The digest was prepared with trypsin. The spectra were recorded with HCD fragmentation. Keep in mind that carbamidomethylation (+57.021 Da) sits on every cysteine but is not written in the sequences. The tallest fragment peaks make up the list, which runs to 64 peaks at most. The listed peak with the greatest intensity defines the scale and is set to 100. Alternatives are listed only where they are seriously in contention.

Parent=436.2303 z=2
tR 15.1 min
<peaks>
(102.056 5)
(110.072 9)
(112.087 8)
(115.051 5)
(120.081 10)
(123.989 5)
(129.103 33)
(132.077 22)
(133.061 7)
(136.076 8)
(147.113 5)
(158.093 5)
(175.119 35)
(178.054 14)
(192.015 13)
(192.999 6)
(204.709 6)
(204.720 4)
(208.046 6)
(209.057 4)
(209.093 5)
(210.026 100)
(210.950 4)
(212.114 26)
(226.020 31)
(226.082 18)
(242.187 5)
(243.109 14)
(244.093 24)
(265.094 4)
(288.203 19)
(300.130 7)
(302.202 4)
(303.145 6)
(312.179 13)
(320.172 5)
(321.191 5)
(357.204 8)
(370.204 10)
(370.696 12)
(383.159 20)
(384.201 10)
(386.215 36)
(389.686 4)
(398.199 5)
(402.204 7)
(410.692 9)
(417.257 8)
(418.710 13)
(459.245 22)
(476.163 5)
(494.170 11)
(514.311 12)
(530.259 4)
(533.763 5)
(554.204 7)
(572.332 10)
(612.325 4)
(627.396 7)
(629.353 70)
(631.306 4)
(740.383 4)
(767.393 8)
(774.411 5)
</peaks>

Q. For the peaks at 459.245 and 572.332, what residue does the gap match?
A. gap=113.087; residue=leucine or isoleucine (L/I); residue mass=113.084

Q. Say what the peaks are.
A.
y1 +R: 175.119
y2 +H: 312.179
y3 +F: 459.245
y4 +L: 572.332
y5 +G: 629.353
b2 +NQ: 243.109
b3 +G: 300.130
y1-NH3: 158.093
y5-NH3: 612.325
y6-NH3: 740.383
y6-NH3(2+): 370.696
b2-NH3: 226.082
H immonium: 110.072
R-NH3 immonium: 112.087
F immonium: 120.081

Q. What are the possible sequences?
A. NQGLFHR, confident, 99%